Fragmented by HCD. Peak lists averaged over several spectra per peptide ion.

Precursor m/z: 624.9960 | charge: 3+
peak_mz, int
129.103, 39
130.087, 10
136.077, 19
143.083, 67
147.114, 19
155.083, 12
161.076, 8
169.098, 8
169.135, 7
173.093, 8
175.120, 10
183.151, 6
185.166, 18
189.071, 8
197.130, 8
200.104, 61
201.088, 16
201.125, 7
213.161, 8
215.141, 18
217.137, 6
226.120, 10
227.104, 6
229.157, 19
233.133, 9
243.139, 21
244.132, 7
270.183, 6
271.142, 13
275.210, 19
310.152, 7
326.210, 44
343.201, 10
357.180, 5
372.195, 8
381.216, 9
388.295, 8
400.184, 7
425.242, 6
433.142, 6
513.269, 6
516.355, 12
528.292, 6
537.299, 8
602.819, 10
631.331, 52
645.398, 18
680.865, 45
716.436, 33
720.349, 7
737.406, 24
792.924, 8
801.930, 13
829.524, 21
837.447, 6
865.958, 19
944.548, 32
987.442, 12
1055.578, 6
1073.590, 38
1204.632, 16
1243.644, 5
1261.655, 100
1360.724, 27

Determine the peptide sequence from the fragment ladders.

The precursor ion (m/z 624.9960, charge 3+) has a neutral mass of 1871.966 Da.

The y series is read from the C-terminus and starts from water plus a proton (19.018):
y1 147.114: +128.096 = K
y2 275.210: +128.096 = K
y3 388.295: +113.085 = L/I
y4 516.355: +128.060 = Q
y5 645.398: +129.043 = E
y6 716.436: +71.038 = A
y7 829.524: +113.088 = L/I
y8 944.548: +115.024 = D
y9 1073.590: +129.042 = E
y10 1204.632: +131.042 = M
y11 1261.655: +57.023 = G
y12 1360.724: +99.069 = V
Spacing between the final y ion and MH+: 512.25 = an unassigned stretch

b series read N-terminus first; origin at a proton (1.007):
b2 143.083: +142.076 = tentatively A + A
b3 200.104: +57.021 = G
b4 271.142: +71.038 = A
b5 400.184: +129.042 = E
b6 513.269: +113.085 = L/I

Sequence with mass gaps: (142.076 Da)GAELVGMEDLAEQLKK. Read L as L or I.

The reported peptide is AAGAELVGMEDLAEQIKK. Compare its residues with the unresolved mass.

AA weighs 142.074, for the gap of 142.076.
Peptide mass: 1871.966 Da (calculated).

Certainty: 0.99
Annotated peaks: 129.103 y1-H2O; 130.087 y1-NH3; 143.083 b2; 147.114 y1; 161.076 int GM-CO; 173.093 int AE-CO; 185.166 int LV-CO; 189.071 int GM; 200.104 b3; 201.088 int AE; 213.161 int LV; 215.141 int EL-CO; 243.139 int EL; 270.183 int LVG; 271.142 b4; 275.210 y2; 372.195 a5; 388.295 y3; 400.184 b5; 433.142 int GMED; 513.269 b6; 516.355 y4; 528.292 y9-H2O(2+); 537.299 y9(2+); 602.819 y10(2+); 631.331 y11(2+); 645.398 y5; 680.865 y12(2+); 716.436 y6; 737.406 y13(2+); 792.924 y14-H2O(2+); 801.930 y14(2+); 829.524 y7; 837.447 y15(2+); 865.958 y16(2+); 944.548 y8; 1055.578 y9-H2O; 1073.590 y9; 1204.632 y10; 1243.644 y11-H2O; 1261.655 y11; 1360.724 y12